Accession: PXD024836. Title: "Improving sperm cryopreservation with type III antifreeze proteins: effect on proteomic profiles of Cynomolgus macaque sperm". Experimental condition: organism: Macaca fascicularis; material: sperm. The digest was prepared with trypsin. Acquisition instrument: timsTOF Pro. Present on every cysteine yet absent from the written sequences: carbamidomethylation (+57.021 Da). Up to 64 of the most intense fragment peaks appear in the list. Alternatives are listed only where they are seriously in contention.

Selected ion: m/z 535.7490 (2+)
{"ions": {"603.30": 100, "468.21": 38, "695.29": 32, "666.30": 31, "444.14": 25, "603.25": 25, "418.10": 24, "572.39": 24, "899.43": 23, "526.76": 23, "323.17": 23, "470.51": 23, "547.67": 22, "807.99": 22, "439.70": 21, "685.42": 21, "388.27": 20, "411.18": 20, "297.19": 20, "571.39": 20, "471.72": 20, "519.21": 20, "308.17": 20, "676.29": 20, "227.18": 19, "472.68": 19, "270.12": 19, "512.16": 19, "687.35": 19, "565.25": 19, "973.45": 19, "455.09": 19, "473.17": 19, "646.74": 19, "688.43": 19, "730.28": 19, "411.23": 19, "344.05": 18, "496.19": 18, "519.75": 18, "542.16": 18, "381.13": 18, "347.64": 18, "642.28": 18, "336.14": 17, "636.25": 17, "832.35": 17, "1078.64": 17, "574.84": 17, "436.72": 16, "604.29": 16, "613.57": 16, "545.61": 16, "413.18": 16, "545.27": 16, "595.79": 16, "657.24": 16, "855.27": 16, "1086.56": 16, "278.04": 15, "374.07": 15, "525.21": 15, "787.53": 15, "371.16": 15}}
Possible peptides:
1) PPGTDPETEK, probability 45%
2) anything else, probability 55%
Measured neutral mass: 1069.483 Da
Marked peaks: 603.30 = y(5), 973.45 = y(9), 468.21 = b(5), 565.25 = b(6), 676.29 = b(7)-H2O